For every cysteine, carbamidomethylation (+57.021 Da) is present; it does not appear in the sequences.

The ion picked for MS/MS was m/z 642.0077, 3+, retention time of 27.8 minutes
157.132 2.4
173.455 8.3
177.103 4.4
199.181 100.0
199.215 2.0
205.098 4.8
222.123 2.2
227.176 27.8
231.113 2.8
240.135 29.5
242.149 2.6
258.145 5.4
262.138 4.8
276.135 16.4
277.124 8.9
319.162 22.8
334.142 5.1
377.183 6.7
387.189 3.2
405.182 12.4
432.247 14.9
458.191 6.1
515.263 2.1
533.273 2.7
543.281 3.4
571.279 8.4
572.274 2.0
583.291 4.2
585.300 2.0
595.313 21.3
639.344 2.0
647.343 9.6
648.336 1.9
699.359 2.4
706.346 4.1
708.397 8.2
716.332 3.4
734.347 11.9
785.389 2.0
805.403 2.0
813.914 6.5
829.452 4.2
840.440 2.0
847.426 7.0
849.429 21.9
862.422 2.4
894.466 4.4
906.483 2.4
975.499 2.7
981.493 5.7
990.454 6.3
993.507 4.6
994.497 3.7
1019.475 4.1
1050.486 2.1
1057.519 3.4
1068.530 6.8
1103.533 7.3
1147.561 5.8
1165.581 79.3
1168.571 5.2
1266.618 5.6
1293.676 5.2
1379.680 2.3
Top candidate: LIAGFEKPSSGEIYIGDK, probability 0.99
Elemental formula: C88H138N20O28
Monoisotopic mass: 1922.9989 Da
Intensity explained: 77%
Protein's organism: Fusobacterium nucleatum
Precursor neutral mass: 1923.001 Da
Peak identities: 262.14 = y2, 319.16 = y3, 432.25 = y4, 595.31 = y5, 708.40 = y6, 894.47 = y8, 981.49 = y9, 1068.53 = y10, 1165.58 = y11, 583.29 = y11++, 1293.68 = y12, 647.34 = y12++, 785.39 = y14++, 813.91 = y15++, 849.43 = y16++, 227.18 = b2, 1147.56 = y11-H2O, 805.40 = y15-NH3++, 199.18 = a2, 177.10 = internal-GF-CO, 205.10 = internal-GF, 240.14 = internal-EK-H2O, 242.15 = internal-IAG, 258.15 = internal-EK, 276.14 = internal-AGF, 334.14 = internal-GFE, 387.19 = internal-SGEI, 405.18 = internal-AGFE, 458.19 = internal-PSSGE, 571.28 = internal-PSSGEI

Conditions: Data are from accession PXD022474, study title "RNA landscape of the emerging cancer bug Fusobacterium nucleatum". The sample was taken from Fusobacterium nucleatum subsp. nucleatum ATCC 23726. Sample conditions: strain: ATCC 23726. Proteolysis: trypsin. Fragmentation: HCD; instrument: Orbitrap Fusion.